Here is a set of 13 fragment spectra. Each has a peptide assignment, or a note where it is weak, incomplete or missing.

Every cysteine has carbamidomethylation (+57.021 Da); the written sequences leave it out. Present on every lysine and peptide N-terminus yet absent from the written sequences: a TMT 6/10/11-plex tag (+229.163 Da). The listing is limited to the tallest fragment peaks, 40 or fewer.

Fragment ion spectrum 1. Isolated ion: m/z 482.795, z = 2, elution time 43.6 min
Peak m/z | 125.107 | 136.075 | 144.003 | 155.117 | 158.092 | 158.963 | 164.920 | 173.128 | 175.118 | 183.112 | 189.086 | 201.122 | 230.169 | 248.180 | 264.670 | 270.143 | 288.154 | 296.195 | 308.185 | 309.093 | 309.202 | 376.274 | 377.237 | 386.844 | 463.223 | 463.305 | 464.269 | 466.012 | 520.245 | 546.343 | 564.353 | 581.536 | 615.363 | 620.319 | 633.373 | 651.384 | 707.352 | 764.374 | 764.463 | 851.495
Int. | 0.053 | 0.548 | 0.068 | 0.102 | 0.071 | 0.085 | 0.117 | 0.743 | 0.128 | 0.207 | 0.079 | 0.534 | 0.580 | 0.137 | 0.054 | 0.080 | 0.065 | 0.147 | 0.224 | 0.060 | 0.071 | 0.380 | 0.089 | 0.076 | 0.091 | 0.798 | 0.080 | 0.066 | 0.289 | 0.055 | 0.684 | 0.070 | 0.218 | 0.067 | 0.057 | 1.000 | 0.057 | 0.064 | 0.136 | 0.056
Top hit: no reliable match

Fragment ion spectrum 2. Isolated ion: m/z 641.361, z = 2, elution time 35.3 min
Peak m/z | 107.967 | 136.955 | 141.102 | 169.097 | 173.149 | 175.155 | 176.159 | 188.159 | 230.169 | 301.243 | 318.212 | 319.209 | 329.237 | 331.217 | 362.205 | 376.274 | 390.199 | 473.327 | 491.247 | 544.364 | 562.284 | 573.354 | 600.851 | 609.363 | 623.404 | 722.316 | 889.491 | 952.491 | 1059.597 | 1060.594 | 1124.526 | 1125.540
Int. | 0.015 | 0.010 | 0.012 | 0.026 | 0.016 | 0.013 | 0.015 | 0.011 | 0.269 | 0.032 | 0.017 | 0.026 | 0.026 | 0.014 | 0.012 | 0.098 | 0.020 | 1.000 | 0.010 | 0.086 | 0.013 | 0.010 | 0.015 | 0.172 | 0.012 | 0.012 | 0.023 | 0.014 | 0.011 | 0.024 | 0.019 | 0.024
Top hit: not identified

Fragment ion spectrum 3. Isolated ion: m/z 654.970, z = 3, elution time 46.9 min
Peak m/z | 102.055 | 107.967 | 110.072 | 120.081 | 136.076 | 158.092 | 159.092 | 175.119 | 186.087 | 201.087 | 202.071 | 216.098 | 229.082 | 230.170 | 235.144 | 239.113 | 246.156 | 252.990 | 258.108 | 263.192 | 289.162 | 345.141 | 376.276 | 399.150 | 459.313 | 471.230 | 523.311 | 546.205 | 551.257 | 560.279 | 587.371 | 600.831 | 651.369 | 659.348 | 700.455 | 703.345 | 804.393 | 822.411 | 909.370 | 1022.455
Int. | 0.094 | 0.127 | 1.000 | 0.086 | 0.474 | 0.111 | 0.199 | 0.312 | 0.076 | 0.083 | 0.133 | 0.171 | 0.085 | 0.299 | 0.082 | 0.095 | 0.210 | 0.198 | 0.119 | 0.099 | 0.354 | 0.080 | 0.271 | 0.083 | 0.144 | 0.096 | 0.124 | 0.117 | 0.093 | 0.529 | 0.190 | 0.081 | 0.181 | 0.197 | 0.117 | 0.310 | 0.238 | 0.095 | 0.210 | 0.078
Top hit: none found

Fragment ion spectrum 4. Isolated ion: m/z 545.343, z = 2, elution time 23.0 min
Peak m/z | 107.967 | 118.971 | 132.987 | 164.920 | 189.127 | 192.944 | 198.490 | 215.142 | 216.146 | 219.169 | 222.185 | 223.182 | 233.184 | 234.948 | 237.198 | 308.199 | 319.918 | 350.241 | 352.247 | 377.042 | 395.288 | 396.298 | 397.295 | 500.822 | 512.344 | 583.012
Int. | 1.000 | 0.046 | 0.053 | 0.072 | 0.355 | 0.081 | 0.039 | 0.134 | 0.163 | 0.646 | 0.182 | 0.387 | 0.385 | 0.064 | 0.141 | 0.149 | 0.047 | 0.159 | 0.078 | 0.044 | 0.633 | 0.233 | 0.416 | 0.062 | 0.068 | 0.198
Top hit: no peptide assigned

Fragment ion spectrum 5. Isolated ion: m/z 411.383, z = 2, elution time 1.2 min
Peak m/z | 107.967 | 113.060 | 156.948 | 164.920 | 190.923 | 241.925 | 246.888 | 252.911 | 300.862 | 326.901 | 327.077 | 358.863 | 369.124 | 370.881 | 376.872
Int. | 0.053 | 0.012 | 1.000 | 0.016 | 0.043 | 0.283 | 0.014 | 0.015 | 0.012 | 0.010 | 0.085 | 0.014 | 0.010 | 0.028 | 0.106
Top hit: no peptide assigned

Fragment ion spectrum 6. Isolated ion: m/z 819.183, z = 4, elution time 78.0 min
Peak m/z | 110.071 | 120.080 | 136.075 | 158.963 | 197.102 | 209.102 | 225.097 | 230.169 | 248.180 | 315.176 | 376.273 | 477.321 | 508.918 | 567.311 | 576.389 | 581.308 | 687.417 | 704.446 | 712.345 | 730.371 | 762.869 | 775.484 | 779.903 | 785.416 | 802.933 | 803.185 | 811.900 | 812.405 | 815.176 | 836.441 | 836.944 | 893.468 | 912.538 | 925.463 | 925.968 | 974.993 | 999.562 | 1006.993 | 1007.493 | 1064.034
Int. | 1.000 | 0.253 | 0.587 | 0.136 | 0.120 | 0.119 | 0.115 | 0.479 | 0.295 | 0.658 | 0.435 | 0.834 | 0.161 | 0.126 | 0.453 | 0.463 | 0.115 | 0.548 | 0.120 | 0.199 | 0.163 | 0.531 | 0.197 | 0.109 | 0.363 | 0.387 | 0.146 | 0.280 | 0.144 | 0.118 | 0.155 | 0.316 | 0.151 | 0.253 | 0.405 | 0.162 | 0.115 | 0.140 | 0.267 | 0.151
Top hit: no reliable match

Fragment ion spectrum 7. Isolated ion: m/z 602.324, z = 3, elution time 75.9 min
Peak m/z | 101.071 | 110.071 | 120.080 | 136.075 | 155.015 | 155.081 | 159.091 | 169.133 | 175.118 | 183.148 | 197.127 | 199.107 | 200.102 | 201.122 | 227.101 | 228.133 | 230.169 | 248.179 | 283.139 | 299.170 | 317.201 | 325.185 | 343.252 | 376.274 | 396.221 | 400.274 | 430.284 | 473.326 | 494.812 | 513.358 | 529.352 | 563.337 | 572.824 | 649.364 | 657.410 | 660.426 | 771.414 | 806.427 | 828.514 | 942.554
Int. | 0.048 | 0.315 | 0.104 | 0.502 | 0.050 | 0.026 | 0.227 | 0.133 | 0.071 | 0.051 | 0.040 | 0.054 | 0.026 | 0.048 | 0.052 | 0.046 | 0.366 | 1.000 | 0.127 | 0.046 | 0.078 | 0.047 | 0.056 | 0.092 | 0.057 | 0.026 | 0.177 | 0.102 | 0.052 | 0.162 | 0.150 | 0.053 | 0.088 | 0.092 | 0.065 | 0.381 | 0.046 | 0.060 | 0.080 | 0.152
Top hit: none found

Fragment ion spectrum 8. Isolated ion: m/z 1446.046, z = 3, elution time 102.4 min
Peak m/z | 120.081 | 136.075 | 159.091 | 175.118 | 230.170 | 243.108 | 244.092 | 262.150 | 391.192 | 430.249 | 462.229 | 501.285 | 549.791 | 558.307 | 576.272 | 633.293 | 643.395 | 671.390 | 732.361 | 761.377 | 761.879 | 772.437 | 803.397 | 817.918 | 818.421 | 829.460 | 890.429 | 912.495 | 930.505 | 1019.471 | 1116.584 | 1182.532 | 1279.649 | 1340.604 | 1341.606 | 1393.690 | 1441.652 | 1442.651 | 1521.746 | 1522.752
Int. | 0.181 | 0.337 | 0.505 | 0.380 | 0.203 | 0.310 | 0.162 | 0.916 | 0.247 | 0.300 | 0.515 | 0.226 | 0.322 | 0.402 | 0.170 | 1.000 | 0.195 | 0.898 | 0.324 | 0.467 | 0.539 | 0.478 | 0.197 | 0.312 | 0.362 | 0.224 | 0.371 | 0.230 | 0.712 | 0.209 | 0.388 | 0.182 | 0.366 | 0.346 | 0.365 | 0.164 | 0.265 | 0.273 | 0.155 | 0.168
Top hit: no reliable match

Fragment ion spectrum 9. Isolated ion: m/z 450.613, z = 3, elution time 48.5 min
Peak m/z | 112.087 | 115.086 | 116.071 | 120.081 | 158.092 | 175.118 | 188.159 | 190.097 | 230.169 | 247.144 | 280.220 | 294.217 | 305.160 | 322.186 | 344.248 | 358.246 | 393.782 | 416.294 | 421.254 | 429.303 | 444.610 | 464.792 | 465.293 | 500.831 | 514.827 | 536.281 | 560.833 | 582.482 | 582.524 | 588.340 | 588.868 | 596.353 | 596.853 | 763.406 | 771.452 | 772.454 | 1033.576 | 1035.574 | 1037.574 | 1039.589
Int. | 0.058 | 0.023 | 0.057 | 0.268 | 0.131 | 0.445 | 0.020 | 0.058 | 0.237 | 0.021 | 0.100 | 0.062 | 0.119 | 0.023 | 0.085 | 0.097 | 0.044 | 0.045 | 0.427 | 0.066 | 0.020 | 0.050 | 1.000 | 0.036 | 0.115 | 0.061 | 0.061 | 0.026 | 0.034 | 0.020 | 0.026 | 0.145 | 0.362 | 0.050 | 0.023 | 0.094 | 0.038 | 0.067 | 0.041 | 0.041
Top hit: KQVDVFR
Conf.: 95%
Calculated mass: 1348.8233 Da
Share of listed intensity explained: 67%
Bonds covered: 6 of 6
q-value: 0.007
Taxon: Mus musculus
Order taken from the database: none
Fragment assignments:
  175.118 y1
  322.186 y2
  421.254 y3
  536.281 y4
  763.406 y6
  294.217 b1(2+)
  358.246 b2(2+)
  465.293 b4(2+)
  514.827 b5(2+)
  158.092 y1-NH3
  305.160 y2-NH3
  444.610 p-H2O(3+)
  247.144 int(VF)
  112.087 Imm-R-NH3
  120.081 Imm-F
  230.169 cleaved tag

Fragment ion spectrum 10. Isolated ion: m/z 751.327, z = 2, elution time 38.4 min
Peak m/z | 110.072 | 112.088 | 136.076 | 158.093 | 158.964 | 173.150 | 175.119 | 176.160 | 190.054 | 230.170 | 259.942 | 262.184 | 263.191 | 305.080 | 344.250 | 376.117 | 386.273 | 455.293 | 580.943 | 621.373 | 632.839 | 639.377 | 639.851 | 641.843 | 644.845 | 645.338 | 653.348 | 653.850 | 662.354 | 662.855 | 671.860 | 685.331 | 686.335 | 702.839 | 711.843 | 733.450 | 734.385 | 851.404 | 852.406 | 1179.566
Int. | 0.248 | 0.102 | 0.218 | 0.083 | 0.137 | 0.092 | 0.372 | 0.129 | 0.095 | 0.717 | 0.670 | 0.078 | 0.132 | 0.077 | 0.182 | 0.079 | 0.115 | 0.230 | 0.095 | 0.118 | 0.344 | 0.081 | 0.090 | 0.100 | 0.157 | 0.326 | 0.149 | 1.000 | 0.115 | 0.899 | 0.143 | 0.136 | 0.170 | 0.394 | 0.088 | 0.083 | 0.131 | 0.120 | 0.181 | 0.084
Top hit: no peptide assigned

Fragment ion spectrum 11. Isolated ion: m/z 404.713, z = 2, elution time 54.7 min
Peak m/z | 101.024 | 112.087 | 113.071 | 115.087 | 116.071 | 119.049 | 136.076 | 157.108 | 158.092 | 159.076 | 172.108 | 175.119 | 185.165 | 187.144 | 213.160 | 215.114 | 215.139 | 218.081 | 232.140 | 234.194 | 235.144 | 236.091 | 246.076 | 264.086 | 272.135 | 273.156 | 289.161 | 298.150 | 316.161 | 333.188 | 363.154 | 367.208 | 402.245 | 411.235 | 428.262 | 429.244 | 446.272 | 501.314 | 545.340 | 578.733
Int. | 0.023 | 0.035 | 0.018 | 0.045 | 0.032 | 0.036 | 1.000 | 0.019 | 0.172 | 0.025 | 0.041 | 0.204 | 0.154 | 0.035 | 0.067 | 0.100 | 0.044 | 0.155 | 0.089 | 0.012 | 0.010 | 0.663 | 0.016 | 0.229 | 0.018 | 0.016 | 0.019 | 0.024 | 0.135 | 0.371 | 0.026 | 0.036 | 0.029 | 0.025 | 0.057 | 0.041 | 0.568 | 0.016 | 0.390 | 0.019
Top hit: no reliable match

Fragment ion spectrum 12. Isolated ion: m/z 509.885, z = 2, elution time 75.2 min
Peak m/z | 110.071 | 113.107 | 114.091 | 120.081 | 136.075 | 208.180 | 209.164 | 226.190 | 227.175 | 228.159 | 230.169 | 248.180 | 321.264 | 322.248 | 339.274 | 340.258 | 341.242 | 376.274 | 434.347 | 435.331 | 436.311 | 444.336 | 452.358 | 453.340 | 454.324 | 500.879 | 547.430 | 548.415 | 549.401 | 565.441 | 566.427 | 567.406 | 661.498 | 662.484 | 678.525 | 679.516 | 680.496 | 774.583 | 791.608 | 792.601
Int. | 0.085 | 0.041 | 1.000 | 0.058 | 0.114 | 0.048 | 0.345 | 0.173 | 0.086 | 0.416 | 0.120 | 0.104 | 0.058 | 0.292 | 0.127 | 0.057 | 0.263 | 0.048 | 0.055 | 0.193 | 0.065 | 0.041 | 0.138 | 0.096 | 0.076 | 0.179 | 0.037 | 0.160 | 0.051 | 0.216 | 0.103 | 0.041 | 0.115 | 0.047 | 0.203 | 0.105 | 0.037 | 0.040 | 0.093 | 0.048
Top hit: not identified

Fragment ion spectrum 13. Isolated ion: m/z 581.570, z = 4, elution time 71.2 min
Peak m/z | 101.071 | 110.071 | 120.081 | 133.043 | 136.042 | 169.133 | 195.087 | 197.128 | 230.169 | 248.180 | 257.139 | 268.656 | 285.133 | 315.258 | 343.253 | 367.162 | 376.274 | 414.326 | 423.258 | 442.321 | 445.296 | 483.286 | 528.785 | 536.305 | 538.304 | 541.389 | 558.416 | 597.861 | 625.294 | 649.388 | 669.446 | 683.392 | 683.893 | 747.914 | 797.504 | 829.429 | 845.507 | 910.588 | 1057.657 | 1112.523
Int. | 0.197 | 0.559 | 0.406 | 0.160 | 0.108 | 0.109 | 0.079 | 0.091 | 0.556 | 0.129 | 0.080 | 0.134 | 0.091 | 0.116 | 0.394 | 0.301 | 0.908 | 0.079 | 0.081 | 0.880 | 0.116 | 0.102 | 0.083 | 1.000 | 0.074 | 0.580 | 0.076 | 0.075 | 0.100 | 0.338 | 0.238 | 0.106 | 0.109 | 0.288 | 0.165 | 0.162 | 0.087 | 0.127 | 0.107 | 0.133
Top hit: unassigned

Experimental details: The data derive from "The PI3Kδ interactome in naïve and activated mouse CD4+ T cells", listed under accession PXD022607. Sampled organism(s): Mus musculus. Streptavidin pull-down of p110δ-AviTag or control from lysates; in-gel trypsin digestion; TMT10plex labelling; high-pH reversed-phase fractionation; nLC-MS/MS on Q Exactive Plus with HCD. Conditions of this sample: material: CD4+ T cell blasts; extract: streptavidin affinity purification; mixed: p110δ-AviTag vs control pull-down, unstimulated vs TCR-stimulated. Enzymatic digestion was performed using trypsin. Acquisition: HCD on Q Exactive Plus.